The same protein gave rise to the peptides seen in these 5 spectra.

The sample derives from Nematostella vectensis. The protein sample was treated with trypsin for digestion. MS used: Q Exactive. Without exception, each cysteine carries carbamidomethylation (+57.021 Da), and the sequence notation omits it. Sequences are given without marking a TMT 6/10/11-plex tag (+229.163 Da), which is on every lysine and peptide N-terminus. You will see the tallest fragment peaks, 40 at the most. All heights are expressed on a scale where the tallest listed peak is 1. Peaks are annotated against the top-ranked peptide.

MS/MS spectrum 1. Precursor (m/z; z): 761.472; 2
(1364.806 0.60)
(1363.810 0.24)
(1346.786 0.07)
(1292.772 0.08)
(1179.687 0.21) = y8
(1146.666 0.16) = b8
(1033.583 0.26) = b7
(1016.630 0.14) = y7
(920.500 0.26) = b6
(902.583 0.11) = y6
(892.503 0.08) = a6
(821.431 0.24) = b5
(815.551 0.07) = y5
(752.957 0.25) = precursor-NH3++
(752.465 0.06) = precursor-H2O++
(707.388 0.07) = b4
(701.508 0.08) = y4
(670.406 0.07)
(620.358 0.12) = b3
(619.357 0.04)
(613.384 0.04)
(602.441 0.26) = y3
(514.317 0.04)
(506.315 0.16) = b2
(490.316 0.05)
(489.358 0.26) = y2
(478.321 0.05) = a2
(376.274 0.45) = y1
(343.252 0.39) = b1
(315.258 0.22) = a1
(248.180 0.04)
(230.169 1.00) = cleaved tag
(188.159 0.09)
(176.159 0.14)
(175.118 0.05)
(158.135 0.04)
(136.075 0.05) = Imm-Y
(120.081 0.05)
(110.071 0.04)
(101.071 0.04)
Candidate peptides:
* LYNSNVLLK, 0.99

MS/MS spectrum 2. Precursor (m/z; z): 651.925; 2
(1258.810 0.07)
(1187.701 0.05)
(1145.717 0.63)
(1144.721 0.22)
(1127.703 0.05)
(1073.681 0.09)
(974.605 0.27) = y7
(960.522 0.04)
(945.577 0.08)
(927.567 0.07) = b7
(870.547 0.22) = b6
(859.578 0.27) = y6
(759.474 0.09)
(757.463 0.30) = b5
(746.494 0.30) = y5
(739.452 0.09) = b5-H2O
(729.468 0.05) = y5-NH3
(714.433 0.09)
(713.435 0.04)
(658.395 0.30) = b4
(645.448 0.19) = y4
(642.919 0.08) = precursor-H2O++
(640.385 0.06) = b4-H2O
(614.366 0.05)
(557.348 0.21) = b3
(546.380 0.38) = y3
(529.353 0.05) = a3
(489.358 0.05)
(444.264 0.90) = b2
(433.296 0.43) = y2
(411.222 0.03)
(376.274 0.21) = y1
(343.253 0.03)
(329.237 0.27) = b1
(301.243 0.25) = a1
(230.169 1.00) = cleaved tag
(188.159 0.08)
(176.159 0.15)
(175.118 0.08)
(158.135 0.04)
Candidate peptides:
* VDITVLGK, 0.99

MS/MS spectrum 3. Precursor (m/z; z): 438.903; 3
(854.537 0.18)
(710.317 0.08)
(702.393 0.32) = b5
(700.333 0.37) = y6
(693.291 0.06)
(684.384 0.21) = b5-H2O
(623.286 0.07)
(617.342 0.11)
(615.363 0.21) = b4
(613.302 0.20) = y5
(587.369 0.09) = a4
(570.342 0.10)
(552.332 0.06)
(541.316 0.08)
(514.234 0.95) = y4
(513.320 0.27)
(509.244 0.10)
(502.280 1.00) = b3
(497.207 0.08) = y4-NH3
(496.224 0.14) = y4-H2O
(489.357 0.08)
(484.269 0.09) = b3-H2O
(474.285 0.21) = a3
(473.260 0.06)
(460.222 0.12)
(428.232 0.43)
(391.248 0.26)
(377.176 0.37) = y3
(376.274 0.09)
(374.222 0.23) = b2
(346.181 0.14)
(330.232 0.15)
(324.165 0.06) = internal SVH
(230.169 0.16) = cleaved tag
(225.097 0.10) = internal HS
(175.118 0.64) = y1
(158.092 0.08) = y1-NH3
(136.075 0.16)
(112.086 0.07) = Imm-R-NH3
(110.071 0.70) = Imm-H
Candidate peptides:
* GSQISVHSDR, 0.99

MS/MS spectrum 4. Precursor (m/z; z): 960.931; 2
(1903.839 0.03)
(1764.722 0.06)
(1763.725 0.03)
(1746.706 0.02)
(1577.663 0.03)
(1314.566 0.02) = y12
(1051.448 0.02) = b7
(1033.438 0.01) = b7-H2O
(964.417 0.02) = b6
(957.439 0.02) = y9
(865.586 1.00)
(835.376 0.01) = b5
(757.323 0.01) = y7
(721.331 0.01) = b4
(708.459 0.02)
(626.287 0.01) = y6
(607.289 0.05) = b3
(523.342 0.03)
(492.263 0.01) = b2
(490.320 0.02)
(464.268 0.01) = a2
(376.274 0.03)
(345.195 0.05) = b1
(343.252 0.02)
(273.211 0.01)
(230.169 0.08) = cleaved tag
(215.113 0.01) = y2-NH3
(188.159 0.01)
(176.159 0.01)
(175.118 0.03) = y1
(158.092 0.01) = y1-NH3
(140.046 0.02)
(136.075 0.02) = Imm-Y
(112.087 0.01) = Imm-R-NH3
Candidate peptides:
* DFDNNESIMSGSYGR, 0.99

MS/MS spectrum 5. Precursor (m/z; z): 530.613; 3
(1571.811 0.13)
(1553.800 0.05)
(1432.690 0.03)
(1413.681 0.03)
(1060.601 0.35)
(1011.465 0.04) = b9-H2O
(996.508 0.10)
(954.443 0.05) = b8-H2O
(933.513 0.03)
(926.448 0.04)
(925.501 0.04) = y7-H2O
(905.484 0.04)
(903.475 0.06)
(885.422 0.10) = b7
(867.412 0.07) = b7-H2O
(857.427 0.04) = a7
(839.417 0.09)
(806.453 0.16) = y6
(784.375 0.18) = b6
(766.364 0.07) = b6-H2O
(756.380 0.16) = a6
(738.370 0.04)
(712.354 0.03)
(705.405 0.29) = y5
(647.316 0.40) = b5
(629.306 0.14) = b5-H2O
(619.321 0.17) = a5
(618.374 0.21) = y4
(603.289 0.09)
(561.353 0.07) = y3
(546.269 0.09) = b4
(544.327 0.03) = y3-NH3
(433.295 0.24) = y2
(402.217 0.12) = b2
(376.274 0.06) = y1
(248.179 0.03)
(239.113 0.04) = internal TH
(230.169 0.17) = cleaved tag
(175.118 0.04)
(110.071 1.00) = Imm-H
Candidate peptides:
* GDSGTHTSGQGK, 0.99

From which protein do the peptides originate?
C2 domain-containing protein (NEMVEDRAFT_v1g86315, A7RLZ1).